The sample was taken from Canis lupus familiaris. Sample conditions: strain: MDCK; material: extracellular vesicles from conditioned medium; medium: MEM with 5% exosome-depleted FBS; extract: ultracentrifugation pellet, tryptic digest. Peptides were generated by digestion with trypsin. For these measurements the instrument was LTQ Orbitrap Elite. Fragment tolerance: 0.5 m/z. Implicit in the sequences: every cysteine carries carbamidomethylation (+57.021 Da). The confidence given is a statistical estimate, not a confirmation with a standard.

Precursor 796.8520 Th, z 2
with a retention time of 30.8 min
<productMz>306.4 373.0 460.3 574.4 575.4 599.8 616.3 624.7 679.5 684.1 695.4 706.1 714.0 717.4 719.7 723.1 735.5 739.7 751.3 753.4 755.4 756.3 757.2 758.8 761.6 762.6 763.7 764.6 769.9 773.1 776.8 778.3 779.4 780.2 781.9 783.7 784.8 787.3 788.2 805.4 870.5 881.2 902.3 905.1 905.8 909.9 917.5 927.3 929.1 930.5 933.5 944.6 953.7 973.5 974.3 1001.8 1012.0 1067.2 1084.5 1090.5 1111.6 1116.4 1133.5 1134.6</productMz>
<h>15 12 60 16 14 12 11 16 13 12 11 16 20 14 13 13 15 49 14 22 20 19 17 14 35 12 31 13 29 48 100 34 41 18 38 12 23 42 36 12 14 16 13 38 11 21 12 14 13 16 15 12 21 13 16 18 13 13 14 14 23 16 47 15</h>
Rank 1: DTEGQEKTEDSPEK [99%]
Modified residues: none
Calculated monoisotopic mass: 1591.6849 Da
Backbone bonds with an ion: 4 of 13
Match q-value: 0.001
Measured neutral mass: 1591.689 Da
Ion assignments:
460.3	y4
739.7	y13++
1133.5	b10
1116.4	b10-NH3
1134.6	b10 M+1
933.5	y8
805.4	y7